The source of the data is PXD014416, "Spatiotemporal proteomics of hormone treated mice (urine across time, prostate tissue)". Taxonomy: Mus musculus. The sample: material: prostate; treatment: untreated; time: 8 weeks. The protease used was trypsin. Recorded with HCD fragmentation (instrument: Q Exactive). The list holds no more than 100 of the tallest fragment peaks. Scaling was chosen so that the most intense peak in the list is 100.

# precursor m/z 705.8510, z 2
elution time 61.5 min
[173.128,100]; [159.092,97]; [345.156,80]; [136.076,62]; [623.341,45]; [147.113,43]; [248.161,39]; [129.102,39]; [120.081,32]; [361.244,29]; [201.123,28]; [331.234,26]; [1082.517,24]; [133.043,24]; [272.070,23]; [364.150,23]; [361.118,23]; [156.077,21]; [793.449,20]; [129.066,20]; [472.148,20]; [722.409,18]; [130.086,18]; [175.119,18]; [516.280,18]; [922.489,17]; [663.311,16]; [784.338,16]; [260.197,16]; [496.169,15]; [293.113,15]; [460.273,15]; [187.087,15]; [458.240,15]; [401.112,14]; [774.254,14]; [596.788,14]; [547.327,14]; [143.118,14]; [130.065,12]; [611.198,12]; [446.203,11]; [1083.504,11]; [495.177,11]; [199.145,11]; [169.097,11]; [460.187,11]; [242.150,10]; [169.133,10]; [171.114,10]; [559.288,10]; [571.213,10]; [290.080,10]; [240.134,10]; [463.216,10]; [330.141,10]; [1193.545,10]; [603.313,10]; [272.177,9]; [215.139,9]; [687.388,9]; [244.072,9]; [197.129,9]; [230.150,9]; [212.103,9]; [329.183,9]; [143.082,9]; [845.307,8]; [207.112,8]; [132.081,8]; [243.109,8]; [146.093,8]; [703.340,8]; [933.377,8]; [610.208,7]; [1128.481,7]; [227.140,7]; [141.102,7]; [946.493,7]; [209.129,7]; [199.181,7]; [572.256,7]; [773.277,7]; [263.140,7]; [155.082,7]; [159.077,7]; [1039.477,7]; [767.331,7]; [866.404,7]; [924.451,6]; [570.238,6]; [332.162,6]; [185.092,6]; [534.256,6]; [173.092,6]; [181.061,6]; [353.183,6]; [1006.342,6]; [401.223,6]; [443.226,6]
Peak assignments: y1-H2O (129.10) | y1-NH3 (130.09) | C(cam) immonium (133.04) | Y immonium (136.08) | y1 (147.11) | a2 (173.13) | b2 (201.12) | y2 (260.20) | b3 (329.18) | y3 (331.23) | int(C(+57.02)EA) (361.12) | int(YEA) (364.15) | int(C(+57.02)EAV) (460.19) | y4 (460.27) | int(EAVY) (463.22) | y10-H2O 2+ (596.79) | y5 (623.34) | y6 (722.41) | y7 (793.45) | y8 (922.49) | y9 (1082.52) | y10-NH3 (1193.55)
Sequence: SLQC(+57.02)EAVYEALK, confident, 99%
Modified residues: carbamidomethylation on C4
Formula: C61H99N15O21S
Calculated monoisotopic mass: 1409.6861 Da
Intensity explained: 37%
Cleavages seen: 10 of 11
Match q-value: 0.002
Source protein: Integrin alpha-5 (Itga5, P11688)
Location: 958-969
Measured neutral mass: 1409.687 Da
Specificity: one end was not made by the enzyme